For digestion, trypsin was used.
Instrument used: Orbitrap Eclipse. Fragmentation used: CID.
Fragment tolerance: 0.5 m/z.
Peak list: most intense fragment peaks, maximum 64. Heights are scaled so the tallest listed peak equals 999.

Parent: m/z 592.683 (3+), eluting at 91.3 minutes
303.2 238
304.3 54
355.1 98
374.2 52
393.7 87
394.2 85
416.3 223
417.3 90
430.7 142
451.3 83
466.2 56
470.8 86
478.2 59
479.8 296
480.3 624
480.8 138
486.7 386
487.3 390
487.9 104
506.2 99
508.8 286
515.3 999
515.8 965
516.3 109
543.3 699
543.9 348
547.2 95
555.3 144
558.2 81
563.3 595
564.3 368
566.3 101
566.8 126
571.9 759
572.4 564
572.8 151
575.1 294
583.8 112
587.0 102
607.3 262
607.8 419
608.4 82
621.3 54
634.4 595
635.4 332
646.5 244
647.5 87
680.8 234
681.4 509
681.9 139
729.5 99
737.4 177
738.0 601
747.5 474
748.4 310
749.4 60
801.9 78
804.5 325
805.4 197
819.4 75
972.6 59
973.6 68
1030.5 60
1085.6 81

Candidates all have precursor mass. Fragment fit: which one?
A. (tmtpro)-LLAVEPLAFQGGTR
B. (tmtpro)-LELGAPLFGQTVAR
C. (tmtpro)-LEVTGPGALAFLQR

C

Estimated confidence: 99%
Peak annotations:
303.2: y2
416.3: y3
470.8: b7-H2O++
479.8: b7++
487.3: y9++
515.3: y10++ or b8++
547.2: b2
563.3: y4
566.3: y11++
571.9: b9++
587.0: precursor-H2O+++
607.8: b10++
634.4: y5
646.5: b3
647.5: b3 isotope
681.4: b11++
729.5: b4-H2O or y6-H2O
737.4: b12++
747.5: y6 or b4
801.9: b13++
804.5: b5
805.4: b5 isotope
972.6: y9